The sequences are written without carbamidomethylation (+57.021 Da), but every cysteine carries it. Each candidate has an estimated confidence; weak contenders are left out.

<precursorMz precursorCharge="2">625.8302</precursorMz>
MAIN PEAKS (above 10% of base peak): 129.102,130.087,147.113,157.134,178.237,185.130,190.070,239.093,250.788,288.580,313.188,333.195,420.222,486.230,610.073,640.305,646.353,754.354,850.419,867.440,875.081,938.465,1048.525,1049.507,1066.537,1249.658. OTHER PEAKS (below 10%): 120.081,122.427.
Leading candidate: AIQALNGYSWK (secure)
Calculated mass: 1249.6455 Da; Intensity explained: 78%; Backbone bonds with an ion: 8 of 10; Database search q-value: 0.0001; Source protein: tRNA (uracil(54)-C(5))-methyltransferase (LOC113501986, A0A7E5WEK1); Position in protein: 93-103; Organism: Trichoplusia ni; Stretches of unproven order: A1-I2, G7-Y8
Identified fragments:
mz,ion
147.113,y1 +K
333.195,y2 +W
420.222,y3 +S
640.305,y5 +GY
754.354,y6 +N
867.440,y7 +L
938.465,y8 +A
1066.537,y9 +Q
185.130,b2 +AI
313.188,b3 +Q
129.102,y1-H2O
130.087,y1-NH3
850.419,y7-NH3
1048.525,y9-H2O
1049.507,y9-NH3
157.134,a2

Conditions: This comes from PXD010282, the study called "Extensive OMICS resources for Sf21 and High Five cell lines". The study's record names Spodoptera frugiperda and Trichoplusia ni. Experimental condition: strain: High Five; material: cells; extract: tryptic peptides, high pH reversed-phase prefractionated; method: MaxQuant Andromeda peak list, HCD FTMS. The proteins were cleaved with trypsin. Fragment peaks have been charge-reduced to 1+ wherever their charge could be determined.